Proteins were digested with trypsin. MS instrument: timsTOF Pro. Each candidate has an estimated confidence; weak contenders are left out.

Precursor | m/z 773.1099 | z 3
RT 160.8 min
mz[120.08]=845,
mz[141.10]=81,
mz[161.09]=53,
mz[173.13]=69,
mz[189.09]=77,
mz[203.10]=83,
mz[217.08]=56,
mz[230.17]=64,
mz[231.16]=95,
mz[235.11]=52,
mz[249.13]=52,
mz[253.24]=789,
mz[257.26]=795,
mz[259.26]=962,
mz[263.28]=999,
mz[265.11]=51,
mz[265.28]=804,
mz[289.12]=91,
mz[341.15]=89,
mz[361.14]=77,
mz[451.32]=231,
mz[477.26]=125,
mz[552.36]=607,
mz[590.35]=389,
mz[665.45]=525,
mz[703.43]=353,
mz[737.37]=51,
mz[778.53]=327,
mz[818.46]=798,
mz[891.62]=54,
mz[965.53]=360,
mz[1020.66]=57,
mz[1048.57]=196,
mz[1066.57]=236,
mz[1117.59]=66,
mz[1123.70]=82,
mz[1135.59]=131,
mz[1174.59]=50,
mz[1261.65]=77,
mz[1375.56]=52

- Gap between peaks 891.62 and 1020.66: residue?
  The difference is 129.04, which corresponds to glutamate (E), residue mass 129.04.

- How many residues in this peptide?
  Length: 16 residues.

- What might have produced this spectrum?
  1. [+304.2071]-DGIIDFTSGSELLITK[+304.2071] (99%)

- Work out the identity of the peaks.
  F immonium = 120.08; b5 = 818.46; y2 = 552.36; y3 = 665.45; b3 = 590.35; b6 = 965.53; b4 = 703.43; y4 = 778.53; b7 = 1066.57; y1 = 451.32; b7-H2O = 1048.57; b8-H2O = 1135.59; b2 = 477.26; y6 = 1020.66; y5 = 891.62